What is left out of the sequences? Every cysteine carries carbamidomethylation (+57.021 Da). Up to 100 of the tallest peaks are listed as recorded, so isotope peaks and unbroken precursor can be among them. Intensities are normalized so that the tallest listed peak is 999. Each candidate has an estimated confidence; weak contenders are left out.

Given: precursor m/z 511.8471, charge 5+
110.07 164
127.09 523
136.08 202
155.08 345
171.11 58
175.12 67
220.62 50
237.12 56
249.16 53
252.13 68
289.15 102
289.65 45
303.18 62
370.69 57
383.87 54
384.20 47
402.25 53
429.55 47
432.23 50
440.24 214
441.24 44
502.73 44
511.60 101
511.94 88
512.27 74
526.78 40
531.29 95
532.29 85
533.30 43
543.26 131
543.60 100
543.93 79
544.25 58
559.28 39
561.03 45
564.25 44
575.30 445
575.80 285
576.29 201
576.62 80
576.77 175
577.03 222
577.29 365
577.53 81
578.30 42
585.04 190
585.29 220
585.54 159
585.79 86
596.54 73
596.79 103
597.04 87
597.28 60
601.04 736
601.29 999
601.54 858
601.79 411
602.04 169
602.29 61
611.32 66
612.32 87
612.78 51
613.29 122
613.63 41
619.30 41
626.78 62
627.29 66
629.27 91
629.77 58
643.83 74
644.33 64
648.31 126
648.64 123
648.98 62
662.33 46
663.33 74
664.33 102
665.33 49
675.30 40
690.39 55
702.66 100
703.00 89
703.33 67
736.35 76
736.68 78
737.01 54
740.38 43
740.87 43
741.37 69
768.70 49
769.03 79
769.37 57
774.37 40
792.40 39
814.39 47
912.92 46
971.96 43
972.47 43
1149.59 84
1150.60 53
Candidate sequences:
1. GPPPTYSEVM[Oxidation]GHHPGASFLHHQR, probability 99%
Chemical formula: C113H163N35O32S; Calculated mass: 2554.1924 Da; Precursor error: +2.6 ppm; Intensity explained: 38%; Bond coverage: 16 of 22; Species: Homo sapiens; Order taken from the database: G1-P2, E8-V9, G11-H12, G15-F18
Matched peaks: 110.07 (imm H), 127.09 (a2), 136.08 (imm Y), 155.08 (b2), 175.12 (y1), 220.62 (y3(2+)), 252.13 (b3), 289.15 (y4(2+)), 289.65 (y4(2+) 13C), 303.18 (y2), 383.87 (y10(3+)), 384.20 (y10(3+) 13C), 429.55 (y11(3+)), 432.23 (b5-18), 440.24 (y3), 441.24 (y3 13C), 526.78 (y9(2+)), 543.26 (y14(3+)), 543.60 (y14(3+) 13C), 543.93 (y14(3+) 13C2), 575.30 (y10(2+)), 575.80 (y10(2+) 13C), 619.30 (y16(3+)), 643.83 (y11(2+)), 644.33 (y11(2+) 13C), 648.31 (y17(3+)), 648.64 (y17(3+) 13C), 648.98 (y17(3+) 13C2), 675.30 (int(PPTYSE)), 690.39 (y5), 702.66 (y18(3+)), 703.00 (y18(3+) 13C), 703.33 (y18(3+) 13C2), 736.35 (y19(3+)), 736.68 (y19(3+) 13C), 737.01 (y19(3+) 13C2), 740.87 (y13(2+)), 741.37 (y13(2+) 13C), 768.70 (y20(3+)), 814.39 (y14(2+)), 971.96 (y17(2+)), 972.47 (y17(2+) 13C), 1149.59 (y10), 1150.60 (y10 13C)

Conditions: In terms of species, the sample is from Homo sapiens. The technique used to fragment the peptides was HCD.